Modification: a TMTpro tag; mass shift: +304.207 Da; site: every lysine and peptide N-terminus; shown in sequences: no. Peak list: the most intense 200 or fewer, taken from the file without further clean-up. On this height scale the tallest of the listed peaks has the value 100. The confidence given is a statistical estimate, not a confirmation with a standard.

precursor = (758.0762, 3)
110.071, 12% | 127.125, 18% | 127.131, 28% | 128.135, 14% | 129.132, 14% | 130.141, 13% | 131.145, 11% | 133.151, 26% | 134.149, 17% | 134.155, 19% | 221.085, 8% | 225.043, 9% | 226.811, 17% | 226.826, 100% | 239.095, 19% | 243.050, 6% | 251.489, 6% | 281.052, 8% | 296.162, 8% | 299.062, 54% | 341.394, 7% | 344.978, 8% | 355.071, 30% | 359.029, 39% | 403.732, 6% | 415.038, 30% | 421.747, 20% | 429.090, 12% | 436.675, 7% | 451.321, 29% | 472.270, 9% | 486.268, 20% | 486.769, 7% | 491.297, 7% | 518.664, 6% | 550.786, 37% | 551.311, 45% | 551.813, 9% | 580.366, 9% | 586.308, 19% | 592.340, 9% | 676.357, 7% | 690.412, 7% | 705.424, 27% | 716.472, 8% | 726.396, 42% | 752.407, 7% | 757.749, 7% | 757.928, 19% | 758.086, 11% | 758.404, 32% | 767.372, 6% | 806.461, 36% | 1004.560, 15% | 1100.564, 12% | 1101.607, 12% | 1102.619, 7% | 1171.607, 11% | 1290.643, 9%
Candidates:
- WTLHEEAPPTPEEK - 0.99
Molecular formula: C91[13C]14H160N20[15N]4O31
Calculated monoisotopic mass: 2271.2032 Da
Precursor mass error: +1.6 ppm
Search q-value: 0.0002
Source protein: GmrSD restriction endonucleases C-terminal domain-containing protein (Bd1794, Q6MM50)
Position in protein: 85-98
Taxon: Bdellovibrio bacteriovorus
Assignments:
110.071,immonium H
127.125,reporter
127.131,reporter
128.135,reporter
129.132,reporter
130.141,reporter
131.145,reporter
133.151,reporter
134.149,reporter
134.155,reporter
296.162,internal-PPT
403.732,y4(2+)
421.747,b4(2+)
451.321,y1
486.268,b5(2+)
486.769,b5(2+) 13C
491.297,b1
550.786,b6(2+)
551.311,y7(2+)
551.813,y7(2+) 13C
580.366,y2
586.308,b7(2+)
592.340,b2
705.424,b3
752.407,p-NH3(3+)
806.461,y4
1004.560,y6
1100.564,b6
1101.607,y7
1102.619,y7 13C
1171.607,b7

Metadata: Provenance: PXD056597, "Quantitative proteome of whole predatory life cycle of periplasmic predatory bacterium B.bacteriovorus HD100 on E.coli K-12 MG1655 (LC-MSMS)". Sample: Bdellovibrio bacteriovorus HD100. Sample details: strain: HD100 and K-12 MG1655; material: cell pellet; genotype: wild type; medium: Ca/HEPES buffer. The protease used was trypsin. Instrument for these spectra: Orbitrap Fusion Lumos.